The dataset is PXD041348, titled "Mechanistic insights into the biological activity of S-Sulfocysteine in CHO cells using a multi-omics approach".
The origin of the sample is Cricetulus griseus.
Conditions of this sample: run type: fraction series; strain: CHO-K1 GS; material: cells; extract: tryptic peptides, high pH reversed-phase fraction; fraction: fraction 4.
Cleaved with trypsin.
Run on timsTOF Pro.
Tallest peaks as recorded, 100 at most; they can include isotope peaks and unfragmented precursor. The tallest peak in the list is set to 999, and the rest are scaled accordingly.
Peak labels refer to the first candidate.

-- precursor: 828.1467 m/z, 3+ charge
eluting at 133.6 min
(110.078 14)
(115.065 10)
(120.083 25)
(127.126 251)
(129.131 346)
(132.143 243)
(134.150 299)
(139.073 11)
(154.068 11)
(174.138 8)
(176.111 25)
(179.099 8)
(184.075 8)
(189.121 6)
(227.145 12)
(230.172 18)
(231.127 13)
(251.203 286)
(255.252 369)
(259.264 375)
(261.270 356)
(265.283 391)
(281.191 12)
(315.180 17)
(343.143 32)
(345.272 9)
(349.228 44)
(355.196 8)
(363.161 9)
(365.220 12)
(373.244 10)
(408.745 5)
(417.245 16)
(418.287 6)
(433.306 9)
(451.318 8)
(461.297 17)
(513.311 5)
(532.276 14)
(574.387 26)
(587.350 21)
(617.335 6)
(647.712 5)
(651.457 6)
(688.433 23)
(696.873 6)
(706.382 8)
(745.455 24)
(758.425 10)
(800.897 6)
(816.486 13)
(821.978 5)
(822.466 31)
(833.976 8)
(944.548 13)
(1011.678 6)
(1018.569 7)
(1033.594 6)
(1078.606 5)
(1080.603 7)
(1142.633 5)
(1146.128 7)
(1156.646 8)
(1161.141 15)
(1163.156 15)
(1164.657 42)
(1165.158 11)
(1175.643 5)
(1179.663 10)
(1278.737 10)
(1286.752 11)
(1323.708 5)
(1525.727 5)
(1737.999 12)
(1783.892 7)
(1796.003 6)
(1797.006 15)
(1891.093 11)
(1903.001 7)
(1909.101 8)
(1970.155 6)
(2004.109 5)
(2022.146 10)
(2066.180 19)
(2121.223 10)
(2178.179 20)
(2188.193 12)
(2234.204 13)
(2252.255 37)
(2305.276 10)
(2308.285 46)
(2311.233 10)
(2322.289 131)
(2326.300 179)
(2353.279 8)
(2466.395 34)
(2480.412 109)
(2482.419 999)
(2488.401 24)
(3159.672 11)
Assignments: [(417.245, "y(3)"), (532.276, "y(4)"), (1078.606, "y(6)"), (1278.737, "y(8)"), (833.976, "y(11)++"), (1737.999, "y(12)"), (2022.146, "y(15)"), (2121.223, "y(16)"), (461.297, "b(2)"), (574.387, "b(3)"), (688.433, "b(4)"), (745.455, "b(5)"), (816.486, "b(6)"), (944.548, "b(7)"), (2066.180, "b(14)"), (1033.594, "b(14)++"), (2308.285, "b(16)"), (587.350, "y(7)-H2O++"), (2004.109, "y(15)-H2O"), (2178.179, "b(15)-NH3"), (1146.128, "b(16)-NH3++"), (433.306, "a(2)"), (822.466, "p-NH3+++"), (2482.419, "p"), (120.083, "imm. F"), (127.126, "reporter"), (129.131, "reporter"), (132.143, "reporter"), (134.150, "reporter")]
Ranked matches:
#1 [TMTpro]-GVLNGAQLFSLNK[TMTpro]DELR [90%]
Modified residues: a TMTpro tag on the N-terminus and a TMTpro tag on K13
Chemical formula: C98[13C]14H186N26[15N]4O32
Calculated mass: 2481.4201 Da
Mass error: -0.7 ppm
Explained intensity: 46%
Backbone bonds with an ion: 12 of 16
Residues whose order the peaks leave open: L8-F9, S10-L11, N12-K13, E15-L16